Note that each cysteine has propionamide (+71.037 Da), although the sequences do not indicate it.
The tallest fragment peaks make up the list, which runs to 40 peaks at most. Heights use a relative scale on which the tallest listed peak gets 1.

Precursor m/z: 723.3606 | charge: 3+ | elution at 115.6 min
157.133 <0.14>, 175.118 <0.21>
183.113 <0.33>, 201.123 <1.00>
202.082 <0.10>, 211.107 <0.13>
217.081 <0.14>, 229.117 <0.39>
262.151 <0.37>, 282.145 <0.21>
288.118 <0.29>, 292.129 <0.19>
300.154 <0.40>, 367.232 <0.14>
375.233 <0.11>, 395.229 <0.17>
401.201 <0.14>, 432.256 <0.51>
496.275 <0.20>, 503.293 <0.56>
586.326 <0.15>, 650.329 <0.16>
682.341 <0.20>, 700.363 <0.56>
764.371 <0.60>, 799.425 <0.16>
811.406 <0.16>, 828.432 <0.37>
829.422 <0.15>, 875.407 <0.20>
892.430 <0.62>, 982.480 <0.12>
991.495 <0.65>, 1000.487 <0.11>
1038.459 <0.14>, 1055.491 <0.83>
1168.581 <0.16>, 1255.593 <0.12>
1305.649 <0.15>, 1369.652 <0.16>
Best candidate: EVALTDAVNSLYQNM(+15.99)AGLSR - 99%
Calculated monoisotopic mass: 2167.0579 Da; Precursor error: +0.9 ppm; Explained intensity: 87%; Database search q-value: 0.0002; Order taken from the database: E1-V2, L4-V8
Fragment matches: {"y1": 175.118, "y2": 262.151, "y3": 375.233, "y4": 432.256, "y5": 503.293, "y6": 650.329, "y7": 764.371, "y8": 892.430, "y9": 1055.491, "y10": 1168.581, "y11": 1255.593, "y12": 1369.652, "b2": 229.117, "b3": 300.154, "b8": 799.425, "b10": 1000.487, "y6-CH4SO": 586.326, "y8-CH4SO": 828.432, "y8-NH3": 875.407, "y9-CH4SO": 991.495, "y9-NH3": 1038.459, "y12-CH4SO": 1305.649, "b2-H2O": 211.107, "b3-H2O": 282.145, "b4-H2O": 395.229, "b5-H2O": 496.275, "b7-H2O": 682.341, "b10-H2O": 982.480, "a2": 201.123, "internal NS": 202.082, "internal TD": 217.081, "internal TDA": 288.118, "internal YQ": 292.129, "internal ALTD": 401.201}

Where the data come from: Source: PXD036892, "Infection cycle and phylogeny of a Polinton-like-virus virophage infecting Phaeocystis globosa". The study isolates and characterises a virophage (PgVV-14T) that co-infects the alga Phaeocystis globosa together with the giant virus PgV-14T. Proteomics was done on purified viral particles, a virophage-only lysate, and infected versus control cells at early, middle and late infection (4, 6 and 8 h). Conditions of this sample: method: Q Exactive HF. Digestion enzyme: trypsin. How were the ions fragmented? By HCD.